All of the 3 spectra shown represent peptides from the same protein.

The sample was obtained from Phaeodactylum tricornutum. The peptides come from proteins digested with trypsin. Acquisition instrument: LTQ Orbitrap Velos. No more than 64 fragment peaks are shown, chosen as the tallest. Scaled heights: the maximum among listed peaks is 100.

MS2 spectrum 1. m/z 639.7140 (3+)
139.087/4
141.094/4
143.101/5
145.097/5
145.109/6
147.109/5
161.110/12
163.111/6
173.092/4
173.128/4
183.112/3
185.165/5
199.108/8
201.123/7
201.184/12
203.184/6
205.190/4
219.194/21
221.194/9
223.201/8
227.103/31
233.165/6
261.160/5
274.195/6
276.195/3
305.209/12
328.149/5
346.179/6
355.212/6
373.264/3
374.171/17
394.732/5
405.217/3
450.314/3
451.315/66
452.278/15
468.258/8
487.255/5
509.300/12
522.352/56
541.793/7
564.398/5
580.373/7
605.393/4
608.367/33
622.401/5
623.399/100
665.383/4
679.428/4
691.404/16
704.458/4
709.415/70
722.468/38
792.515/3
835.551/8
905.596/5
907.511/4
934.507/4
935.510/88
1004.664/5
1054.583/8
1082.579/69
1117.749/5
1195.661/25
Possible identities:
1) [iTRAQ8plex]-FGVTPEFLVTAK[iTRAQ8plex] | firm
Labelled peaks: 145.097 = int(TA-CO) | 173.092 = int(TA) | 173.128 = int(VT-CO) | 183.112 = int(VT-H2O) | 199.108 = int(TP) | 201.123 = int(VT) | 227.103 = int(PE) | 233.165 = int(FL-CO) | 261.160 = int(FL) | 305.209 = whole tag | 328.149 = int(TPE) | 374.171 = int(PEF) | 451.315 = y1 | 452.278 = b1 | 487.255 = int(PEFL) | 509.300 = b2 | 522.352 = y2 | 580.373 = a3 | 605.393 = y3-H2O | 608.367 = b3 | 623.399 = y3 | 691.404 = b4-H2O | 704.458 = y4-H2O | 709.415 = b4 | 722.468 = y4 | 835.551 = y5 | 907.511 = a6 | 935.510 = b6 | 1054.583 = a7 | 1082.579 = b7 | 1195.661 = b8

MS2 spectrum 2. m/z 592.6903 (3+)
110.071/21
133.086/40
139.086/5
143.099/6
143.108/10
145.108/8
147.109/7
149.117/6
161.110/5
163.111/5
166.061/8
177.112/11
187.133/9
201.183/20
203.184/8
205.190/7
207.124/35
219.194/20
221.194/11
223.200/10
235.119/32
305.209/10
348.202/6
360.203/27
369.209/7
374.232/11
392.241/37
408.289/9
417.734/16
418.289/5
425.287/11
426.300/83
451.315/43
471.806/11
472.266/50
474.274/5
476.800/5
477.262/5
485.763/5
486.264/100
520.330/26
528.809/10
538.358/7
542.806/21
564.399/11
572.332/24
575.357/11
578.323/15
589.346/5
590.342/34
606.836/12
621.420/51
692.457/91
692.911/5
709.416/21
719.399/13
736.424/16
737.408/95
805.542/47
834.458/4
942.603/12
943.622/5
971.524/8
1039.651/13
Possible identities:
1) [iTRAQ8plex]-SPTFPHLAGLK[iTRAQ8plex] | firm
Labelled peaks: 110.071 = immonium H | 207.124 = int(PH-CO) | 235.119 = int(PH) | 305.209 = whole tag | 348.202 = int(PHL) | 392.241 = b1 | 451.315 = y1 | 471.806 = y6++ | 477.262 = b6-H2O++ | 486.264 = b6++ | 520.330 = y7++ | 542.806 = b7++ | 564.399 = y2 | 572.332 = b3-H2O | 578.323 = b8++ | 589.346 = int(PHLAGL) | 590.342 = b3 | 606.836 = b9++ | 621.420 = y3 | 692.457 = y4 | 692.911 = y10++ | 709.416 = a4 | 719.399 = b4-H2O | 737.408 = b4 | 805.542 = y5 | 834.458 = b5 | 942.603 = y6 | 971.524 = b6 | 1039.651 = y7

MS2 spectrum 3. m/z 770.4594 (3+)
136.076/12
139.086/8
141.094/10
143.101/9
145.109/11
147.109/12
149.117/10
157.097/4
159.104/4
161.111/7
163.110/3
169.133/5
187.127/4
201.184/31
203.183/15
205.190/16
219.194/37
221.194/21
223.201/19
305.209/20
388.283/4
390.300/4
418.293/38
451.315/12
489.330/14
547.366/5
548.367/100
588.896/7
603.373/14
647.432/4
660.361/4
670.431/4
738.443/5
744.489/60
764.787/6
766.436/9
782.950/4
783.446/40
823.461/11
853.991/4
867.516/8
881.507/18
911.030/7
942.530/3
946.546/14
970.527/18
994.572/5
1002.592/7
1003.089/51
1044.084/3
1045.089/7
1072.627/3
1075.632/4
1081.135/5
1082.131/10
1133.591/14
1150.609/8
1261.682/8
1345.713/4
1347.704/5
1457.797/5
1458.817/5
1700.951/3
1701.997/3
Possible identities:
1) [iTRAQ8plex]-LANYGFYK[iTRAQ8plex]PVPK[iTRAQ8plex] | firm
Labelled peaks: 136.076 = immonium Y | 305.209 = whole tag | 390.300 = a1 | 418.293 = b1 | 451.315 = y1 | 489.330 = b2 | 548.367 = y2 | 588.896 = y5++ | 603.373 = b3 | 647.432 = y3 | 670.431 = y6++ | 738.443 = a4 | 744.489 = y4 | 764.787 = parent-NH3+++ | 766.436 = b4 | 783.446 = b8++ | 823.461 = b5 | 853.991 = y9++ | 881.507 = b10++ | 911.030 = y10++ | 942.530 = a6 | 946.546 = y11++ | 970.527 = b6 | 1133.591 = b7

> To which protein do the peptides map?
glutamate synthase (ferredoxin) (PHATRDRAFT_56605, B7FPU3).